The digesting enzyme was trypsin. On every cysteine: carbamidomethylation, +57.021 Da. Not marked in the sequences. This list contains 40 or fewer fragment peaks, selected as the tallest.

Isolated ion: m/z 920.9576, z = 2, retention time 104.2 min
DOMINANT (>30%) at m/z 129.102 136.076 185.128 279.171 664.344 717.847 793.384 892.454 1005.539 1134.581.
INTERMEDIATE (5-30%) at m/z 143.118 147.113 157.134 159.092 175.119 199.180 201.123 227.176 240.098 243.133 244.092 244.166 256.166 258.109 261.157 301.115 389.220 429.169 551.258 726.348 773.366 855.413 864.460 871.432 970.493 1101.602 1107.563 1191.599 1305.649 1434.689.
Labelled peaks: {"y2": 279.171, "b5": 551.258, "b6": 664.344, "b7": 793.384, "b8": 892.454, "b9": 1005.539, "b10": 1134.581, "b11": 1191.599, "b12": 1305.649, "b13": 1434.689, "b13 2+": 717.847, "b15 2+": 855.413, "y3-H2O": 389.220, "b14-NH3 2+": 773.366, "a2": 143.118, "a8": 864.460, "int(EQ-H2O)": 240.098, "int(IE)": 243.133, "int(NE)": 244.092, "int(EQ)": 258.109, "int(EGN)": 301.115}
Proposed sequence: LGEHNIEVLEGNEQFI, probability 99%
PTMs: none; Elemental formula: C81H125N21O28; Theoretical neutral mass: 1839.9003 Da; Bonds covered: 11 of 15; Precursor neutral mass: 1839.901 Da